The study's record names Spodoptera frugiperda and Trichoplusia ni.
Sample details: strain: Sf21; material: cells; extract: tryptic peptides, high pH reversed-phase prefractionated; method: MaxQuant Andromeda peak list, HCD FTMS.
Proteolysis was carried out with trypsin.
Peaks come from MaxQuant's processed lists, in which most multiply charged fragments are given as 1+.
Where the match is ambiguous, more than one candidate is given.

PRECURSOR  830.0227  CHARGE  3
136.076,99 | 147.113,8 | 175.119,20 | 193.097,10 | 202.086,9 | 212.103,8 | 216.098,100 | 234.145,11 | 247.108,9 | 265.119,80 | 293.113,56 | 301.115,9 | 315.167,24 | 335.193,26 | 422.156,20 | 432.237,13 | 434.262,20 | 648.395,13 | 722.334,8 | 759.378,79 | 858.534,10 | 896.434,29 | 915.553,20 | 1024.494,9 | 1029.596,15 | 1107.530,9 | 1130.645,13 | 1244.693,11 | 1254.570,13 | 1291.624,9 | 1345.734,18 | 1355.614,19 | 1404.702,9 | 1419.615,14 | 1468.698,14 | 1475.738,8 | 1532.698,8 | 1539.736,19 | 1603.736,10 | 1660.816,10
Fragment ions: 175.119 (y1) | 432.237 (y3) | 759.378 (y6) | 896.434 (y7) | 1024.494 (y8) | 1419.615 (y11) | 1532.698 (y12) | 1603.736 (y13) | 293.113 (b2) | 422.156 (b3) | 1107.530 (y9-CH4SO) | 1254.570 (y10-CH4SO) | 1355.614 (y11-CH4SO) | 1468.698 (y12-CH4SO) | 1539.736 (y13-CH4SO) | 265.119 (a2) | 301.115 (int. DNA) | 136.076 (immonium Y)
Sequences that fit:
* YEEYDNAALTM[Oxidation]M[Oxidation]QHPTEAWR, probability 99%
PTMs: oxidation on M11 and oxidation on M12; Elemental formula: C107H154N28O37S2; Monoisotopic mass: 2487.0471 Da; Observed mass: 2487.046 Da; Order not fixed by the main ion series: Y1-E2, Y4-A7, T10-M12, P15-E17, A18-W19